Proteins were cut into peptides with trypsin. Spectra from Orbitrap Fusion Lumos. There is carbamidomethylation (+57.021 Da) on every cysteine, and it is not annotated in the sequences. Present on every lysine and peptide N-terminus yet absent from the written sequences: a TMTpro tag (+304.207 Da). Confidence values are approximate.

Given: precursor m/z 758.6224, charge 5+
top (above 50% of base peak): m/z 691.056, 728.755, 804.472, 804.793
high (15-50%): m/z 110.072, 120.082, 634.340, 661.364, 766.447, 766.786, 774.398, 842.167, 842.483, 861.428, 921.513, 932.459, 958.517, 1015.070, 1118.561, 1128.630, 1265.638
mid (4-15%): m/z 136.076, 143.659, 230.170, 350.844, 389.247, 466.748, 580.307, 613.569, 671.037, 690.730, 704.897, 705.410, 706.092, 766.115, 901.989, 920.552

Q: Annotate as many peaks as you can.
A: 110.072 [immonium H]; 120.082 [immonium F]; 136.076 [immonium Y]; 580.307 [y4]; 634.340 [b3]; 691.056 [b10+++]; 704.897 [b7++]; 728.755 [b11+++]; 766.447 [b12+++]; 766.786 [b12+++ M+1]; 774.398 [y6]; 804.472 [b13+++]; 842.167 [b14+++]; 861.428 [y7]; 932.459 [y8]; 1118.561 [y10]; 1265.638 [y11]

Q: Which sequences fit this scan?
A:
- AEEVKQDKDDIINIFSVASGHLYER | high

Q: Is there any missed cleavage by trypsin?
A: No cut occurred after K5 and K8, so the count is 2.

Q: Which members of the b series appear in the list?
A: b3, b7, b10, b11, b12, b13 and b14.